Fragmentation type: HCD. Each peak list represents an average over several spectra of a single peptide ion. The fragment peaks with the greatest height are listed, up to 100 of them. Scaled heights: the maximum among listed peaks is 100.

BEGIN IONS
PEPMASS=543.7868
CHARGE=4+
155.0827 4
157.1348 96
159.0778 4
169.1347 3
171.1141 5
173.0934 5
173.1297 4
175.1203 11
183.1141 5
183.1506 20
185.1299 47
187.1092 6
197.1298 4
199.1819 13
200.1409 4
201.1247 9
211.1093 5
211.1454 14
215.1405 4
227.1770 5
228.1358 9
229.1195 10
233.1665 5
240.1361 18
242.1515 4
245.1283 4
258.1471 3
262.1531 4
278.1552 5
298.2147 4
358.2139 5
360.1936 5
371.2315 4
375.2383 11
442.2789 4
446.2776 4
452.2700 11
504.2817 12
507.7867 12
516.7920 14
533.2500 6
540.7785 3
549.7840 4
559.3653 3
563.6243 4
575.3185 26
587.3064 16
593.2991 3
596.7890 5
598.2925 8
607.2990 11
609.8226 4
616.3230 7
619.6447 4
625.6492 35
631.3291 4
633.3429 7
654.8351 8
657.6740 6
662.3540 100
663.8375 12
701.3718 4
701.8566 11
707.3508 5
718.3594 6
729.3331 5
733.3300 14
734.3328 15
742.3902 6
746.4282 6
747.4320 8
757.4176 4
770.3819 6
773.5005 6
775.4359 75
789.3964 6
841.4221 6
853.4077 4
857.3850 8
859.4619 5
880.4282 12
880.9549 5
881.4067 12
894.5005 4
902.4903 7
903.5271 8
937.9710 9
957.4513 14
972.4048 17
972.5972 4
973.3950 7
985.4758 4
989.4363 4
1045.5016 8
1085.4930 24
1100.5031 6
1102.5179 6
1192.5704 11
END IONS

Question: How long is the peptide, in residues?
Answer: It contains 20 residues.

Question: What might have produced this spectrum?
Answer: ALIDAARNEADEKLSAELSR - high

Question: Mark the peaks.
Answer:
mz,ion
662.3540,y6
157.1348,a2
775.4359,y7
185.1299,b2
625.6492,y17+++
575.3185,y5
240.1361,internal EK-H2O
587.3064,y16+++
516.7920,y9++
199.1819,internal LI-CO
504.2817,y4
507.7867,y9-H2O++
375.2383,y3
175.1203,y1
452.2700,y8++
229.1195,internal ID
201.1247,internal LS
937.9710,y17++
903.5271,y8
227.1770,internal LI
183.1141,internal LS-H2O
358.2139,y3-NH3
262.1531,y2
609.8226,y11++
371.2315,internal EKL
173.1297,internal LS-CO
563.6243,y15+++
245.1283,y2-NH3
159.0778,internal SA
298.2147,b3
258.1471,internal EK

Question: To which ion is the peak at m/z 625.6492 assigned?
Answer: It is y17+++ at m/z 625.6492: the last 17 residues (DAARNEADEKLSAELSR), charge 3+.